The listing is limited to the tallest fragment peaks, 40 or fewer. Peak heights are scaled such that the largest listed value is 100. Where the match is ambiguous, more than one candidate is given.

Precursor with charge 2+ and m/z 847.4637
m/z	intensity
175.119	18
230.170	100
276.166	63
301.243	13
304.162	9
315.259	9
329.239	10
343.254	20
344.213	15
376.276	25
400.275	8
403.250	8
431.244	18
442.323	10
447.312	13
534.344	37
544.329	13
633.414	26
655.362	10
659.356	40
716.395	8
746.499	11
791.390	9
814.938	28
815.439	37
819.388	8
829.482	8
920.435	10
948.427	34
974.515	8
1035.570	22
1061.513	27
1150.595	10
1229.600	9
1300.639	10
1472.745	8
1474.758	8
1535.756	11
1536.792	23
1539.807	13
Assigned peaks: 376.28 y1 | 447.31 y2 | 534.34 y3 | 633.41 y4 | 746.50 y5 | 1035.57 y7 | 1150.60 y8 | 344.21 b1 | 431.24 b2 | 544.33 b3 | 659.36 b4 | 819.39 b5 | 948.43 b6 | 1061.51 b7 | 1229.60 b9-H2O | 1300.64 b10-H2O | 403.25 a2 | 791.39 a5 | 920.44 a6 | 230.17 tag ion
Top candidate: (+229.16)-NSLDC(+57.02)EIVSAK(+229.16) (99%)
Theoretical neutral mass: 1692.9122 Da
Precursor mass error: +0.4 ppm
Bonds covered: 10 of 10
Protein match: Adenylyl cyclase-associated protein 1 (CAP1, Q01518)
Observed mass: 1692.913 Da

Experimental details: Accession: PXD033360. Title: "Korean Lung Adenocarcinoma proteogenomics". The sample was prepared from Homo sapiens. Peptides were generated by digestion with trypsin. The fragmentation method was HCD, and the measurements were made on Q Exactive.